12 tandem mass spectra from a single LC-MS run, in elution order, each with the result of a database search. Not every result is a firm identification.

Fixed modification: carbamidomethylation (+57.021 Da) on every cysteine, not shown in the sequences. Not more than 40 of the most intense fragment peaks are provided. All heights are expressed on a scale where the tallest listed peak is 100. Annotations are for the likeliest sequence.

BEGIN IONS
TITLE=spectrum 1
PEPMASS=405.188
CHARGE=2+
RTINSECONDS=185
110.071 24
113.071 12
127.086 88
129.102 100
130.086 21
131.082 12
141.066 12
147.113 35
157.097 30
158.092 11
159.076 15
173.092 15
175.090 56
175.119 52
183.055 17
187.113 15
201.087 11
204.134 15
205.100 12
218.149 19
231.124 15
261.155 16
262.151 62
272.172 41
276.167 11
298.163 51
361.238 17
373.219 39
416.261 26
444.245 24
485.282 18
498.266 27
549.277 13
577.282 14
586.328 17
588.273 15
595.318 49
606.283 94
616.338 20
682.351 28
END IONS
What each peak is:
* 129.102 = y1-H2O
* 147.113 = y1
* 130.086 = y1-NH3
* 577.282 = y5
* 205.100 = a2
Possible sequences:
* TMETAEK: 40%
* AMGTADSR at M+1: 15%
Neutral mass: 808.361 Da

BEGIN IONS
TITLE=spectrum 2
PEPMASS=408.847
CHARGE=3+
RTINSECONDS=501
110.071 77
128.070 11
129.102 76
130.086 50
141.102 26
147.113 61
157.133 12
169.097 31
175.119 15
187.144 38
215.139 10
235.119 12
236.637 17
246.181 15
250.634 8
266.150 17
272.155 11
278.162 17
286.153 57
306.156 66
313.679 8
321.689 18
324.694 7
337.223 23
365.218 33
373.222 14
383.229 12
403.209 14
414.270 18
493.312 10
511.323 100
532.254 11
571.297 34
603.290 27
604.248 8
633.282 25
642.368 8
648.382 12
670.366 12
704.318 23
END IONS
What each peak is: none made
Possible sequences: unknown
Neutral mass: 1223.519 Da

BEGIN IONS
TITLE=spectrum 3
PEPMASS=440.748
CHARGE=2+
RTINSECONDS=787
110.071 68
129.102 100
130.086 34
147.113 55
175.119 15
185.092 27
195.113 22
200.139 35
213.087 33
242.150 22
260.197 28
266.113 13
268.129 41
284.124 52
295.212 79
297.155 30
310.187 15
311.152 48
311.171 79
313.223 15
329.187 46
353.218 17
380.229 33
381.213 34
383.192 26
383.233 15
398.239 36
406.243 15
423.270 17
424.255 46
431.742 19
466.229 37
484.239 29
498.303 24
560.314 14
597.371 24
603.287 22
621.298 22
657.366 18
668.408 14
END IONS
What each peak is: none made
Possible sequences: not identified
Neutral mass: 879.481 Da

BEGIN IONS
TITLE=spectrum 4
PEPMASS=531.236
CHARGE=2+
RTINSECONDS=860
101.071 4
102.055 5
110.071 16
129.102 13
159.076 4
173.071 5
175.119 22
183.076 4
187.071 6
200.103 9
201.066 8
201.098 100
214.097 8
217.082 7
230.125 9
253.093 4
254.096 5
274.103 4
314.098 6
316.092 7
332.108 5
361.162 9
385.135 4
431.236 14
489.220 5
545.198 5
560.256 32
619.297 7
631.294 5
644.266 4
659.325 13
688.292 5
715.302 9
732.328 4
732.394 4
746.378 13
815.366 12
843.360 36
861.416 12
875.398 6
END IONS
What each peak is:
* 175.119 = y1
* 314.098 = b3-H2O
* 102.055 = immonium E
* 332.108 = b3
Possible sequences:
* DSEPSWAGGR: 35%
Neutral mass: 1060.457 Da

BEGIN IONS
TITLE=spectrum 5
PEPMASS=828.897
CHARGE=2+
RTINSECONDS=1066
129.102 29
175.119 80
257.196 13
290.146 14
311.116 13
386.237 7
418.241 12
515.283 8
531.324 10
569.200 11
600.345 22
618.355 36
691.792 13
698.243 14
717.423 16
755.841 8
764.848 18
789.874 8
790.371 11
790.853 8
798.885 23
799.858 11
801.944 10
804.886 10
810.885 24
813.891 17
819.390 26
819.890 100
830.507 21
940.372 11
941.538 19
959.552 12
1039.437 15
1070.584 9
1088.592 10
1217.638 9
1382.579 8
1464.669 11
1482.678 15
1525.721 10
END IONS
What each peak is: none made
Possible sequences: no reliable match
Neutral mass: 1655.779 Da

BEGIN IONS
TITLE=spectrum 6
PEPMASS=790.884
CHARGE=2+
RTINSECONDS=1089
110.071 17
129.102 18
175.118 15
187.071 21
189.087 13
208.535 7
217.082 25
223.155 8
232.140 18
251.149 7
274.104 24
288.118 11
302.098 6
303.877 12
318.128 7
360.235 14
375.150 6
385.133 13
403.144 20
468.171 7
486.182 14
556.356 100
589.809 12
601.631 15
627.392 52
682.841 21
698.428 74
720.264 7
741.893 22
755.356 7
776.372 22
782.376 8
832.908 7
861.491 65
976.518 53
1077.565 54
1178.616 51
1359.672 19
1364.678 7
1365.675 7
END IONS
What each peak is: none made
Possible sequences: no confident match
Neutral mass: 1579.753 Da

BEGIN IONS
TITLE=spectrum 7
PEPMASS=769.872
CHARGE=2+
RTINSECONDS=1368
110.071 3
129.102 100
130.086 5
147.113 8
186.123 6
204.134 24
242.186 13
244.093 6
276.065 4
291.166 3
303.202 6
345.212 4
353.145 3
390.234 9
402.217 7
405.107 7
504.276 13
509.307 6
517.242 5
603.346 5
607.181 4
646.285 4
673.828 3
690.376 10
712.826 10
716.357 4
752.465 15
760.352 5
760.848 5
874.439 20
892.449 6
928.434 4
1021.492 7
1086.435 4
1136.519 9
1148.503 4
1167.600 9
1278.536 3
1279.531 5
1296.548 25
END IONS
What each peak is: none made
Possible sequences: no confident match
Neutral mass: 1537.729 Da

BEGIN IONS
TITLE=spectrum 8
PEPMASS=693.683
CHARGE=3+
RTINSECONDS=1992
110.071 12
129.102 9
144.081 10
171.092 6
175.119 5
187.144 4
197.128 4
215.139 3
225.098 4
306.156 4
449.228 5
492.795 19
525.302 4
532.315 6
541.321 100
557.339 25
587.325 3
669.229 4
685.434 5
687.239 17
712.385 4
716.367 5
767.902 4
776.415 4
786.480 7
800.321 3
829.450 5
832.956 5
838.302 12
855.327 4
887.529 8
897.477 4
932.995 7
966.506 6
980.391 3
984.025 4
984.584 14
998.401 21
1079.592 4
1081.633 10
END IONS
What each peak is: none made
Possible sequences: unknown
Neutral mass: 2078.027 Da
Several fragments fit a peptide of similar m/z: LTAELQDTKLHLEGQQVR, 3+, precursor 693.71. Ions: y1 175.119, b2 215.139, y5 587.325, y6 716.367, y7 829.450, y8 966.506, y9 1079.592

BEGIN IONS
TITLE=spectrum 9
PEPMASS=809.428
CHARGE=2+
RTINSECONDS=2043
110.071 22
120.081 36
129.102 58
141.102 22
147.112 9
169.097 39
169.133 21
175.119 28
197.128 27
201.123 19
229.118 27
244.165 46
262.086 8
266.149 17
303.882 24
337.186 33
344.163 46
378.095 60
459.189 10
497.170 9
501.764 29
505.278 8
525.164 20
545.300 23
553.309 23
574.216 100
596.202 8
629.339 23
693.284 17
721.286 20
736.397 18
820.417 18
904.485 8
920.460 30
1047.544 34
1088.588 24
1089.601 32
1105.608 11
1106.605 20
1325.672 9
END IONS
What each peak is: none made
Possible sequences: no peptide assigned
Neutral mass: 1616.841 Da

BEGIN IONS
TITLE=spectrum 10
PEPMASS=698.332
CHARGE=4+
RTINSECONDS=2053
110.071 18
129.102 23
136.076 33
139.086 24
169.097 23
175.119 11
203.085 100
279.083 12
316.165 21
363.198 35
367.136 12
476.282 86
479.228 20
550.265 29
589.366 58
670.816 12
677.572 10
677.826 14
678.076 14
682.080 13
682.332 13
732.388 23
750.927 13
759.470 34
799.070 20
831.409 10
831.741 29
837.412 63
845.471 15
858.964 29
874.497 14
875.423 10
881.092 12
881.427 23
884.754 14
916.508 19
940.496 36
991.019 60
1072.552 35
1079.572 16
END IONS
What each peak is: none made
Possible sequences: unknown
Neutral mass: 2789.299 Da

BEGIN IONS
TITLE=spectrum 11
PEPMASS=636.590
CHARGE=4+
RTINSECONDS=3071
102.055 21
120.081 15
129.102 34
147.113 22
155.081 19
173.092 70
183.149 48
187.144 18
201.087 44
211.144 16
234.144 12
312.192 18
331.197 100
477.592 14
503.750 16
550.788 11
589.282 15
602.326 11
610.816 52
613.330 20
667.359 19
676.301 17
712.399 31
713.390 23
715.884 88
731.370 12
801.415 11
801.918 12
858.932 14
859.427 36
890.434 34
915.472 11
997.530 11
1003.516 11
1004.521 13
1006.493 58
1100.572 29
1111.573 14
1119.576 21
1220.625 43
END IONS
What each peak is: none made
Possible sequences: no reliable match
Neutral mass: 2542.331 Da

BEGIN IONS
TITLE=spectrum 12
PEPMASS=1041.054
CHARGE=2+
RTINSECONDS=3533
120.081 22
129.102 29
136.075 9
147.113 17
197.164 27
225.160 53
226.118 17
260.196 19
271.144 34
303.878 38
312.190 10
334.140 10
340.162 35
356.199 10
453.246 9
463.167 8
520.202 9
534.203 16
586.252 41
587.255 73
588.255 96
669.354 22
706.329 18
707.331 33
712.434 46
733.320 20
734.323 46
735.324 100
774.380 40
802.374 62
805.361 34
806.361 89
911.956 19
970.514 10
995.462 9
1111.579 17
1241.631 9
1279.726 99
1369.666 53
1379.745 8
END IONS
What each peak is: none made
Possible sequences: not identified
Neutral mass: 2080.093 Da

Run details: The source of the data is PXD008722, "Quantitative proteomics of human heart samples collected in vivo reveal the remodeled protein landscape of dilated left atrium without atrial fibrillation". This sample is of Homo sapiens origin. Experimental condition: material: right atrium biopsy; clinical group: mitral valve regurgitation; fraction: 2. The proteins underwent trypsin digestion. Instrument used: Q Exactive. Fragmentation used: HCD.